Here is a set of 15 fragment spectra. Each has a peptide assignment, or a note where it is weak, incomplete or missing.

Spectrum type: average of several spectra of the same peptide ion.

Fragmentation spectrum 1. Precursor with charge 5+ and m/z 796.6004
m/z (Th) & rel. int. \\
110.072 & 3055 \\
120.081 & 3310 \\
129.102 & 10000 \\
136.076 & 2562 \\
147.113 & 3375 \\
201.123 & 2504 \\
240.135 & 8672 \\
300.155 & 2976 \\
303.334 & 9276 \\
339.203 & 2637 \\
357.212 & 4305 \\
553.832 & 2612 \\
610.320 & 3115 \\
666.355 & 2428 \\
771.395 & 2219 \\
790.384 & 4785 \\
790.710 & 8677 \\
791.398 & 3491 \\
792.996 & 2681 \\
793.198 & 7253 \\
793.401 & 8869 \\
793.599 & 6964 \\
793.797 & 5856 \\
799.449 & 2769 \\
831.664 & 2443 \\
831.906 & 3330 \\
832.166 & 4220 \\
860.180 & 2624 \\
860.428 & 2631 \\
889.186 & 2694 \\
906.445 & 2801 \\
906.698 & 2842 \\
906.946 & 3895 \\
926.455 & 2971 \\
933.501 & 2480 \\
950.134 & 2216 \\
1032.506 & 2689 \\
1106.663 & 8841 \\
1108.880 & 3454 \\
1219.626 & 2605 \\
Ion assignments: 110.072: immonium H, 120.081: immonium F, 129.102: y1-H2O, 147.113: y1, 240.135: b2-H2O, 300.155: int. ADI, 339.203: b3-H2O, 357.212: b3, 792.996: precursor-H2O^5, 793.198: precursor-NH3^5, 793.401: precursor-NH3^5+i, 793.599: precursor-NH3^5+2i, 793.797: precursor-NH3^5+3i, 799.449: y7, 1032.506: y18^2
Suggested sequence: EKVADIPELHAVSEFIHFAC[Carbamidomethyl]TSEDINNLSHALMLK
Match confidence: 0.60
Close rivals: none

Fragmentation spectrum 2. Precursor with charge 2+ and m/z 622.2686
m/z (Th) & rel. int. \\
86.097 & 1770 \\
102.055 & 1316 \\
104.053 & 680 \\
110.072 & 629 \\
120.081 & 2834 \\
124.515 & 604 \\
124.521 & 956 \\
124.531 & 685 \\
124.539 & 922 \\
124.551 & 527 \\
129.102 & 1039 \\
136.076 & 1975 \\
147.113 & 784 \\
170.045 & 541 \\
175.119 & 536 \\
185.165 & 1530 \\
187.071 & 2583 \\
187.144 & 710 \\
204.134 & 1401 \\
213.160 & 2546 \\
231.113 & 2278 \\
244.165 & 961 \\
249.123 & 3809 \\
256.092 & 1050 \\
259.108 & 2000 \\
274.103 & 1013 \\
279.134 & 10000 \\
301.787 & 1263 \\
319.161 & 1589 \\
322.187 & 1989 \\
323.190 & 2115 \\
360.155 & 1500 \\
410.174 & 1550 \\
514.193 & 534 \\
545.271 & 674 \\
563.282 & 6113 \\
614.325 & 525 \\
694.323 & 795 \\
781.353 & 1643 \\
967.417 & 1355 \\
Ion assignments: 102.055: a1, 104.053: immonium M, 120.081: immonium F, 129.102: y1-H2O, 147.113: y1, 204.134: y2, 249.123: a2, 256.092: int. GES-H2O, 259.108: b2-H2O, 274.103: int. GES, 319.161: y3, 360.155: int. PFD, 545.271: y5-H2O, 563.282: y5, 694.323: y6, 781.353: y7, 967.417: y9
Suggested sequence: EFGESMPFDGK
Match confidence: 0.99
Close rivals: none

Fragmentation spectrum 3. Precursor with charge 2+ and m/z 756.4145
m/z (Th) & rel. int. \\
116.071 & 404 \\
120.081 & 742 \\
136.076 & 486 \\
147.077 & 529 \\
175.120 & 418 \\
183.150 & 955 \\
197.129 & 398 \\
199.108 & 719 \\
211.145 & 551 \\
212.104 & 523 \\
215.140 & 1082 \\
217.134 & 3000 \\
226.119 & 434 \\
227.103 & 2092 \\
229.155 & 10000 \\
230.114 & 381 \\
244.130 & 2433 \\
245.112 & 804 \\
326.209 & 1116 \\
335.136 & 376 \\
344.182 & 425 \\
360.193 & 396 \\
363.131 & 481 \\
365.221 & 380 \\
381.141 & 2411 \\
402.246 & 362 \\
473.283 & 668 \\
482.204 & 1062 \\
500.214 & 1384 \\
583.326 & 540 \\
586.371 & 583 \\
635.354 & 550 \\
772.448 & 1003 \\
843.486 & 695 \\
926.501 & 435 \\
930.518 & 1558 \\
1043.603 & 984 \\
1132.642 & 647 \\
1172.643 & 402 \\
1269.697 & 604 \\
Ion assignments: 175.120: y1, 215.140: a2, 402.246: y4, 473.283: y5, 586.371: y6, 635.354: y12^2, 772.448: y7, 843.486: y8, 930.518: y9, 1043.603: y10, 1172.643: y11, 1269.697: y12
Suggested sequence: ELPELSAWIAGAVR
Match confidence: 0.99
Close rivals: none

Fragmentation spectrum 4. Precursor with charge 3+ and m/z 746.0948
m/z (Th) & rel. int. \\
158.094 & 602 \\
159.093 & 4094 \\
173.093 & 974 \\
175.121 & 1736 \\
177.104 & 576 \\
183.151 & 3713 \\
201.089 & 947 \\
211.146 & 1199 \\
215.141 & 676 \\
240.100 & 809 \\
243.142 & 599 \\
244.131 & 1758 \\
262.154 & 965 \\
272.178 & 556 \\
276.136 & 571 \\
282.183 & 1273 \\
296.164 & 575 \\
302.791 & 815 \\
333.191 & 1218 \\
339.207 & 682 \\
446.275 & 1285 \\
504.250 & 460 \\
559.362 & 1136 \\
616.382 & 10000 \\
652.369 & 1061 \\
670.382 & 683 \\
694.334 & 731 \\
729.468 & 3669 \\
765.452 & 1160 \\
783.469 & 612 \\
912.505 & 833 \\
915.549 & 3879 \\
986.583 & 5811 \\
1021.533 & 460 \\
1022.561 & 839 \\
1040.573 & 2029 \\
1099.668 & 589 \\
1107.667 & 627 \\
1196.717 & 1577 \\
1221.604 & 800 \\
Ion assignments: 158.094: y1-NH3, 159.093: immonium W, 173.093: a2, 175.121: y1, 183.151: int. PI-CO, 201.089: b2, 211.146: int. PI, 244.131: int. DK, 262.154: y2, 282.183: int. PIA, 296.164: b3-H2O, 333.191: y3, 339.207: int. QPI, 446.275: y4, 559.362: y5, 616.382: y6, 652.369: b6-H2O, 670.382: b6, 729.468: y7, 765.452: b7-H2O, 783.469: b7, 912.505: b8, 915.549: y8, 986.583: y9, 1022.561: b9-H2O, 1040.573: b9, 1099.668: y10, 1196.717: y11
Suggested sequence: EALDKLIEQPIAWLGLLASR
Match confidence: 0.99
Close rivals: none

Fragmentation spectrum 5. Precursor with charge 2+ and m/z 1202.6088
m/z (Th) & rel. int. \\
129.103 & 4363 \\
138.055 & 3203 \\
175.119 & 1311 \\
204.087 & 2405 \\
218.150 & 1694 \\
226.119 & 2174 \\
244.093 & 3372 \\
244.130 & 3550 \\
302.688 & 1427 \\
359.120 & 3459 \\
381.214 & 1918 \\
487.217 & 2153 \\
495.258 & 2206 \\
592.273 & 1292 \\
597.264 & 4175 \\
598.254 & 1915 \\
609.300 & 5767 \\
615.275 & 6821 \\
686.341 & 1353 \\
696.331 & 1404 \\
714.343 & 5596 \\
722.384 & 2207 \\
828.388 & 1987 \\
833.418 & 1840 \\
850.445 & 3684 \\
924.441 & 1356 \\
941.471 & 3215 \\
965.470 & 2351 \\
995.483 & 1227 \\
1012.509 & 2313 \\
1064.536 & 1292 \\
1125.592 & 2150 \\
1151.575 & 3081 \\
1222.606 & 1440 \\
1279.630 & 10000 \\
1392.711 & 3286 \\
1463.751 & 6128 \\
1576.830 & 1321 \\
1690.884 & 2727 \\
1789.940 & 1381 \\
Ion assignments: 129.103: y1-H2O, 218.150: y2, 244.093: b2, 244.130: int. DK, 359.120: b3, 381.214: y3, 487.217: b4, 495.258: y4, 592.273: y5-NH3, 597.264: b5-H2O, 598.254: b5-NH3, 609.300: y5, 615.275: b5, 686.341: a6, 696.331: b6-H2O, 714.343: b6, 722.384: y6, 828.388: b7, 833.418: y7-NH3, 850.445: y7, 924.441: b8-NH3, 941.471: b8, 965.470: y8, 995.483: b9-NH3, 1012.509: b9, 1064.536: y9, 1125.592: b10, 1151.575: y10, 1222.606: y11, 1279.630: y12, 1392.711: y13, 1463.751: y14, 1576.830: y15, 1690.884: y16, 1789.940: y17
Suggested sequence: DQDKQVNIAIGASVDQINNYAK
Match confidence: 0.99
Close rivals: none

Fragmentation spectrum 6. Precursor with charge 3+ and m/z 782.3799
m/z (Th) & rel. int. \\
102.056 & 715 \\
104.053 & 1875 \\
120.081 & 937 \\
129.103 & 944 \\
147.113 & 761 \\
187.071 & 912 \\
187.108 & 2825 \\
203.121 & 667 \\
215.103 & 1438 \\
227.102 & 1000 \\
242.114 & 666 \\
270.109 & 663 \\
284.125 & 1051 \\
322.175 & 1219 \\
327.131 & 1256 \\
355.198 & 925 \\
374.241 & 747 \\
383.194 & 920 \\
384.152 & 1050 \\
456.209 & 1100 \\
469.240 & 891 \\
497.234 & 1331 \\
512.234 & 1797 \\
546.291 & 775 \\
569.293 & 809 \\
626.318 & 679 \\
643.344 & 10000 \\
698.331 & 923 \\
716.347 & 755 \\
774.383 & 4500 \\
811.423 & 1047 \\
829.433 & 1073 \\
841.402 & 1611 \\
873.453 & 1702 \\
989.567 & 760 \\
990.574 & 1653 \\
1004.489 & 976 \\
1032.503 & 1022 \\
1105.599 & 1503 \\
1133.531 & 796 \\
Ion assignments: 102.056: immonium E, 104.053: immonium M, 129.103: y1-H2O, 147.113: y1, 187.108: a2, 215.103: b2, 270.109: int. PGD, 284.125: int. PEG, 383.194: int. PEGV, 456.209: b5-H2O, 512.234: int. PEGVE, 569.293: b6-H2O, 626.318: y6-H2O, 698.331: b7-H2O, 716.347: b7, 811.423: b8-H2O, 829.433: b8
Suggested sequence: DVTGTIELPEGVEMVMPGDN[Deamidated]IK
Match confidence: 0.60
Close rivals: none

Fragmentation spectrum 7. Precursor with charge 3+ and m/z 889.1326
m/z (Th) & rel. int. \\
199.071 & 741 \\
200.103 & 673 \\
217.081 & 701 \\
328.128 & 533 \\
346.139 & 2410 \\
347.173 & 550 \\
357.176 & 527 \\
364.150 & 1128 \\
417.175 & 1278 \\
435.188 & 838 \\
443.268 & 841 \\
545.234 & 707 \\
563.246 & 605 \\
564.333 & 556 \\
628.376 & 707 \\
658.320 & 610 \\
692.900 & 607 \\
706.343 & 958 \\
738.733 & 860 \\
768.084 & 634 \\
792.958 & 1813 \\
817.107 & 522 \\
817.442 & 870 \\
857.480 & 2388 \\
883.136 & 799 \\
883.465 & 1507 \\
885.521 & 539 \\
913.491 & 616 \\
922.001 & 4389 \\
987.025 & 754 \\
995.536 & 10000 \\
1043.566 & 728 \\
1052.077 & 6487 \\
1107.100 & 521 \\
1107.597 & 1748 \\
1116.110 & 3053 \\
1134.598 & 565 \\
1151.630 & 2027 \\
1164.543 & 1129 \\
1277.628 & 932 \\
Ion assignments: 199.071: b2-H2O, 200.103: int. AQ, 217.081: b2, 346.139: b3-H2O, 347.173: int. FAQ, 364.150: b3, 417.175: b4-H2O, 435.188: b4, 443.268: y8^2, 545.234: b5-H2O, 563.246: b5, 564.333: y10^2, 628.376: y6, 658.320: b6-H2O, 692.900: y12^2, 768.084: y20^3, 792.958: y14^2, 817.107: y21^3, 817.442: y21^3+i, 857.480: y15^2, 883.136: precursor-H2O^3, 883.465: precursor-NH3^3, 885.521: y8, 913.491: y16-NH3^2, 922.001: y16^2, 987.025: y17-NH3^2, 995.536: y17^2, 1043.566: y18-NH3^2, 1052.077: y18^2, 1107.100: y19-H2O^2, 1107.597: y19-NH3^2, 1116.110: y19^2, 1151.630: y20^2
Suggested sequence: ESFAQLFEESLKEIETRPGSIVR
Match confidence: 0.99
Close rivals: none

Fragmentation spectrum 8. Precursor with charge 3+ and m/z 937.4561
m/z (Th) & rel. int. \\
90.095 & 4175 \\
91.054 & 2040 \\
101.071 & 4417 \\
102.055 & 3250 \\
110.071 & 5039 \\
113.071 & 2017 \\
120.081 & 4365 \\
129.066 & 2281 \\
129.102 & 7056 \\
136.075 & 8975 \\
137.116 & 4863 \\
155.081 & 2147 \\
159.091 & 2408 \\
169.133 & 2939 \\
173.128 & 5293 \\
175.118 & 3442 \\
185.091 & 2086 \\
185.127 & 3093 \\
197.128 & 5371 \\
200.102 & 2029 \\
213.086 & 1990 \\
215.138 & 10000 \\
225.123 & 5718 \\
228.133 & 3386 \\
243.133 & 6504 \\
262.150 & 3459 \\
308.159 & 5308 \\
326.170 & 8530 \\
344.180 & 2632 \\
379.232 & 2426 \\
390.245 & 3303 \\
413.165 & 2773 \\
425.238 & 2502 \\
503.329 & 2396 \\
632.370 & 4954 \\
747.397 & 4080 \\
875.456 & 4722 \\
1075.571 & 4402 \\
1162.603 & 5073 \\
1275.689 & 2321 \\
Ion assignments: 101.071: immonium Q, 102.055: a1, 175.118: y1, 200.102: int. QA, 215.138: a2, 225.123: b2-H2O, 228.133: int. VQ, 243.133: b2, 262.150: y2, 326.170: b3-H2O, 344.180: b3, 390.245: y3, 425.238: b4-H2O, 503.329: y4, 632.370: y5, 747.397: y6, 875.456: y7, 1075.571: y9, 1162.603: y10, 1275.689: y11
Suggested sequence: ELTVQATTGTN[Deamidated]SESDLSSIQDEIKSR
Match confidence: 0.90
Close rivals: none

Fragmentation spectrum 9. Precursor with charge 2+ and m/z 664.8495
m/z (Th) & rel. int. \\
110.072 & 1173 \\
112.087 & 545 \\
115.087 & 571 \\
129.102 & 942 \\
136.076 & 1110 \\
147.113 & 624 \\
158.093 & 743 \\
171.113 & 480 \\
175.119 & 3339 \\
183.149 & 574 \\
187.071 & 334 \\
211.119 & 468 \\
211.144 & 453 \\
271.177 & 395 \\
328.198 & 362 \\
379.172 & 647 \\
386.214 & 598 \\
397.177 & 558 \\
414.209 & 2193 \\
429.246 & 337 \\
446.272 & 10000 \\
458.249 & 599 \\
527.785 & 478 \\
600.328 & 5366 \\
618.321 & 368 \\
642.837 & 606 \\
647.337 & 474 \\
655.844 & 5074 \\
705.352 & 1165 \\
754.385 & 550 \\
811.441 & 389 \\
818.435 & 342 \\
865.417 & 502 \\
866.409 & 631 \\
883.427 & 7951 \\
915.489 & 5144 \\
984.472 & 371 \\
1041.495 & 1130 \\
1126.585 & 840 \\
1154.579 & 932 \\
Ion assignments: 112.087: immonium R-NH3, 158.093: y1-NH3, 171.113: int. GL, 175.119: y1, 183.149: int. PI-CO, 187.071: b2, 211.144: int. PI, 271.177: y2-NH3, 328.198: y3-NH3, 386.214: a4, 414.209: b4, 429.246: y4-NH3, 446.272: y4, 458.249: y9^2, 527.785: y10-NH3^2, 600.328: y12^2, 618.321: y6, 655.844: precursor-H2O^2, 705.352: y7, 818.435: y8, 865.417: b9-H2O, 883.427: b9, 915.489: y9, 984.472: b10, 1041.495: b11, 1126.585: a12, 1154.579: b12
Suggested sequence: EGARPISGDTGLR
Match confidence: 0.99
Close rivals: none

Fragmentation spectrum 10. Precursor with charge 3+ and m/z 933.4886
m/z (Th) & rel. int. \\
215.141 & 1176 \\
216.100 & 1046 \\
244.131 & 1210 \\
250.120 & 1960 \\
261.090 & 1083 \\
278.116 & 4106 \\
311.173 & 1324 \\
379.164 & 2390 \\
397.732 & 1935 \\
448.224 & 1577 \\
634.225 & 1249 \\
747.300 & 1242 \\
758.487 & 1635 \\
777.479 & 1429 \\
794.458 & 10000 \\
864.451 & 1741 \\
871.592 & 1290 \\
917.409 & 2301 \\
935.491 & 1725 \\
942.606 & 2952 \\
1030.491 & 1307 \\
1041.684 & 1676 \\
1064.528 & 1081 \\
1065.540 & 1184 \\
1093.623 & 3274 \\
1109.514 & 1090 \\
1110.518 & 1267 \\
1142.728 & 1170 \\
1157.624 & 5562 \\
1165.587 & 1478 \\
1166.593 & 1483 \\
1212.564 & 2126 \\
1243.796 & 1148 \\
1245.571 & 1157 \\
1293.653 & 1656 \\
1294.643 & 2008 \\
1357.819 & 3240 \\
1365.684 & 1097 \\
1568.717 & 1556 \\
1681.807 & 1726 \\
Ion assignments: 215.141: a2, 397.732: y8^2, 794.458: y8, 1157.624: y20^2, 1568.717: b12, 1681.807: b13
Suggested sequence: ELLEANWYRYDDLPLLPPPGTVAR
Match confidence: 0.60
Close rivals: none

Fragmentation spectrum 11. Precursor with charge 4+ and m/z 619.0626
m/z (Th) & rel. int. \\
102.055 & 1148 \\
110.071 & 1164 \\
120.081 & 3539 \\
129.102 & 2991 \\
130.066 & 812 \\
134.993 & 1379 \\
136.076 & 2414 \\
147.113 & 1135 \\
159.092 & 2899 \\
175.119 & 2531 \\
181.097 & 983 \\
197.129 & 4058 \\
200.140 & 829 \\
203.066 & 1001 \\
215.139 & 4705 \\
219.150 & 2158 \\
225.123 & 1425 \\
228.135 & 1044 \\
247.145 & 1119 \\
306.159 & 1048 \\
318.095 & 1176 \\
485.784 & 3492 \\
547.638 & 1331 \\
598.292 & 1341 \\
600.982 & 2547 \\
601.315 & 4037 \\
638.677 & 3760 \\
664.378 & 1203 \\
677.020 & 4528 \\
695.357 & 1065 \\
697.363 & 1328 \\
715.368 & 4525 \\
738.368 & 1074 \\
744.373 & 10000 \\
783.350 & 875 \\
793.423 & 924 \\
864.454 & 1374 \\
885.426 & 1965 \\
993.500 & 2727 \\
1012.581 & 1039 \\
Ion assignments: 102.055: a1, 175.119: y1, 197.129: int. PV, 203.066: int. SD, 215.139: a2, 225.123: b2-H2O, 318.095: int. SDD, 485.784: y8^2, 547.638: y14^3, 600.982: y15^3, 601.315: y5-NH3, 638.677: y16^3, 677.020: y17^3, 744.373: y19^3
Suggested sequence: ELSDDLC[Carbamidomethyl]SLRANEVRPVLAC[Carbamidomethyl]R
Match confidence: 0.90
Close rivals: none

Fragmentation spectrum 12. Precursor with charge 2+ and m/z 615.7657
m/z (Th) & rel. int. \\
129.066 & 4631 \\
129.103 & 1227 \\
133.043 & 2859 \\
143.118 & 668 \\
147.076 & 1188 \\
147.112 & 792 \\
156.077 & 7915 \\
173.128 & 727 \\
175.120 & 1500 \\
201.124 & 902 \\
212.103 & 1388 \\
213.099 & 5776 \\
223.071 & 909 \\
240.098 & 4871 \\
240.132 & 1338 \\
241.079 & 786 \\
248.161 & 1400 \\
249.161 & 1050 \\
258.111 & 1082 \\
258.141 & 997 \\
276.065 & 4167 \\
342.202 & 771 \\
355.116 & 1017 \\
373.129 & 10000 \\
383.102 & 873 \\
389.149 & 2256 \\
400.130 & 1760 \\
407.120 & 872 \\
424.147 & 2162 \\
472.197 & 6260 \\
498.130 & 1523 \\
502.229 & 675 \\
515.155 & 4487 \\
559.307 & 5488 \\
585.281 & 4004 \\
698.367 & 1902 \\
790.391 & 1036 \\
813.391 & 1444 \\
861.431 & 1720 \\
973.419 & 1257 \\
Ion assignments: 133.043: immonium C(cam), 156.077: y1, 213.099: y2, 240.098: b2-H2O, 241.079: b2-NH3, 258.111: b2, 276.065: int. C[Carbamidomethyl]D, 342.202: int. DLL, 355.116: y3-H2O, 373.129: y3, 389.149: int. C[Carbamidomethyl]DL, 400.130: b3-H2O, 472.197: y4, 502.229: int. C[Carbamidomethyl]DLL, 515.155: b4-H2O, 585.281: y5, 698.367: y6, 813.391: y7, 973.419: y8
Suggested sequence: EQC[Carbamidomethyl]DLLVC[Carbamidomethyl]GH
Match confidence: 0.99
Close rivals: none

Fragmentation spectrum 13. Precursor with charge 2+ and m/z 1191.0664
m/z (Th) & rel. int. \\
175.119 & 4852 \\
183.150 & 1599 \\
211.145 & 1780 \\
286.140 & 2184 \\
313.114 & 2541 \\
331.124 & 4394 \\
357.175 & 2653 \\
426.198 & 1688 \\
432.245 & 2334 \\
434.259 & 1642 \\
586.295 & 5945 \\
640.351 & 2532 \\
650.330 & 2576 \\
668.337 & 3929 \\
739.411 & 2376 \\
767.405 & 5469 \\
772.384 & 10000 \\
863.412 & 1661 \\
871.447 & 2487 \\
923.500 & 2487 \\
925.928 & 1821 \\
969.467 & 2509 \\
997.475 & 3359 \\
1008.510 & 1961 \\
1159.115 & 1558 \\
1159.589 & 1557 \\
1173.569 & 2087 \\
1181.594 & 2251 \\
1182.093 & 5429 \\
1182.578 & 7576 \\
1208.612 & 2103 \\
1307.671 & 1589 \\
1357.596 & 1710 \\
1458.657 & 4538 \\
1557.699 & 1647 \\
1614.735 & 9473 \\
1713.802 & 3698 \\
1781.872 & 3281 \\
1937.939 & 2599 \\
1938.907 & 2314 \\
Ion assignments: 175.119: y1, 586.295: y5, 640.351: a7, 650.330: b7-H2O, 668.337: b7, 739.411: a8, 767.405: b8, 923.500: b10, 925.928: y17^2, 997.475: y8, 1182.093: precursor-H2O^2, 1182.578: precursor-H2O^2+i, 1357.596: y12, 1458.657: y13, 1557.699: y14, 1614.735: y15, 1713.802: y16
Suggested sequence: SIGATTHVGVTASSDTFYPGQER
Match confidence: 0.90
Close rivals: none

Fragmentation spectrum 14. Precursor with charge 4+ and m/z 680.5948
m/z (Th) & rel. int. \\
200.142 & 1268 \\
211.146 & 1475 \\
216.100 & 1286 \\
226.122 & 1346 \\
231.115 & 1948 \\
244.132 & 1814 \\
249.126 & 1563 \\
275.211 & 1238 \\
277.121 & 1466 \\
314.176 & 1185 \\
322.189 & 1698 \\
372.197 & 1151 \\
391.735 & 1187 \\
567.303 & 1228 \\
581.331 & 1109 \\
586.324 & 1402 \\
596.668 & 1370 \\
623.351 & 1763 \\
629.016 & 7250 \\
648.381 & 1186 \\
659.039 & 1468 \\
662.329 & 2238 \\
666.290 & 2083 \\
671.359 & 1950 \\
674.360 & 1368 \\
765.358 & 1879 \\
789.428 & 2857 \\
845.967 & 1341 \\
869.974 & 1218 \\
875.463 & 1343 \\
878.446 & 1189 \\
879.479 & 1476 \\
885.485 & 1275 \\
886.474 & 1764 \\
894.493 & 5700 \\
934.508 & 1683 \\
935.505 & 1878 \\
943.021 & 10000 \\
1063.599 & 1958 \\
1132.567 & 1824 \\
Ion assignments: 211.146: int. PL, 216.100: int. SQ, 226.122: int. QP, 249.126: a2, 275.211: y2, 277.121: b2, 372.197: b3-H2O, 596.668: y15^3, 623.351: int. PPLSEV, 629.016: y16^3, 789.428: y13^2, 845.967: y14^2, 885.485: y15-H2O^2, 894.493: y15^2, 934.508: y16-NH3^2, 943.021: y16^2
Suggested sequence: EFIDN[Deamidated]SQPPLSEVNQEKFNNIKK
Match confidence: 0.90
Close rivals: none

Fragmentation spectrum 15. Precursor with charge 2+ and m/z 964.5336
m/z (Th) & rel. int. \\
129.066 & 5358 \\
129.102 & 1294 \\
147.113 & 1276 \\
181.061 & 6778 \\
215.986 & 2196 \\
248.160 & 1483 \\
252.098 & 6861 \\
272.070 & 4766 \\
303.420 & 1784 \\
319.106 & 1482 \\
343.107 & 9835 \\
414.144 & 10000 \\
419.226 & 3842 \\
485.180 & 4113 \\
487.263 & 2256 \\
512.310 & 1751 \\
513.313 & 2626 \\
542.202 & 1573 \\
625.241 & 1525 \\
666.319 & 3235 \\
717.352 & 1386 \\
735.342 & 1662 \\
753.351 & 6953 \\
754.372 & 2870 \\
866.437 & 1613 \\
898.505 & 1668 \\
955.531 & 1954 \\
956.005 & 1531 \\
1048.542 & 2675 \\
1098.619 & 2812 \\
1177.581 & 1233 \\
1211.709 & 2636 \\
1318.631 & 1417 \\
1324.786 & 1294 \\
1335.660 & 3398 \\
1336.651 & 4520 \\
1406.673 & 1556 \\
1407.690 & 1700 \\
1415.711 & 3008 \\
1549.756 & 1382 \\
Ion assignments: 513.313: y4, 717.352: b6, 898.505: y7, 955.531: precursor-H2O^2, 1098.619: y9, 1211.709: y10, 1324.786: y11
Suggested sequence: EFAQQIITVQEKPLQR
Match confidence: 0.90
Close rivals: none

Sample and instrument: Organism: Escherichia coli. The peptide ions were fragmented by HCD.